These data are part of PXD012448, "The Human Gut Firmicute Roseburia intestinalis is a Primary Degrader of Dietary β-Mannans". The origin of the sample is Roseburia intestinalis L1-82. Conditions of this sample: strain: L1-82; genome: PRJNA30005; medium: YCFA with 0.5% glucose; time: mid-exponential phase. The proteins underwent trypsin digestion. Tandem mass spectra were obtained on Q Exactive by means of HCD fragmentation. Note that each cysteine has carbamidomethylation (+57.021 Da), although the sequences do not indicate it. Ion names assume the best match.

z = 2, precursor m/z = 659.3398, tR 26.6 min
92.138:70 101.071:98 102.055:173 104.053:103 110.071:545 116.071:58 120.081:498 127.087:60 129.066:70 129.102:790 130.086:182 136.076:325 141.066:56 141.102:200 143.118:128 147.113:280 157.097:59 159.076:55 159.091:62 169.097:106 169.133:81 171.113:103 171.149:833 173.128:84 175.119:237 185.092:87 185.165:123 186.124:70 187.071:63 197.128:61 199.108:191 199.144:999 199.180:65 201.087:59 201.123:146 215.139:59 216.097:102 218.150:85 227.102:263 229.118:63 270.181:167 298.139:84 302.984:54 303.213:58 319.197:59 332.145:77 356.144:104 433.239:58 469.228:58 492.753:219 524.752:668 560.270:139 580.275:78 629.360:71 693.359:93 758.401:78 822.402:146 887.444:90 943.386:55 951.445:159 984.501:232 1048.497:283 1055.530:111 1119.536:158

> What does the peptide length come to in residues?
12 amino acid residues.

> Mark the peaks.
147.113 y(1); 218.150 y(2); 319.197 y(3); 433.239 y(4); 580.275 y(5); 693.359 y(6); 822.402 y(7); 951.445 y(8); 1048.497 y(9); 524.752 y(9)++; 1119.536 y(10); 560.270 y(10)++; 199.144 b(2); 270.181 b(3); 129.102 y(1)-H2O; 130.086 y(1)-NH3; 201.123 y(2)-NH3; 629.360 y(6)-CH4SO; 758.401 y(7)-CH4SO; 887.444 y(8)-CH4SO; 984.501 y(9)-CH4SO; 492.753 y(9)-CH4SO++; 1055.530 y(10)-CH4SO; 171.149 a(2); 141.102 int(AP-CO); 143.118 int(VA-CO); 169.097 int(AP); 171.113 int(VA); 199.108 int(PE-CO); 216.097 int(NT); 227.102 int(PE); 298.139 int(APE); 356.144 int(PEE); 469.228 int(PEEL); 102.055 Imm-E; 104.053 Imm-M

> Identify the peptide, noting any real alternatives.
1. VVAPEELM[+15.9949]NTAK (99%)

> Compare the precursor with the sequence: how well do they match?
Calculation gives m/z 659.3396, hence an error of +0.3 ppm.

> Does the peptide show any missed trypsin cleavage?
It has none.

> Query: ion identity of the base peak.
At m/z 199.144 the ion is b(2), which denotes the first 2 residues (VV), charge 1+.

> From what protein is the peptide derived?
short-chain-enoyl-CoA hydratase (crt, C7G753), residues 189 to 200.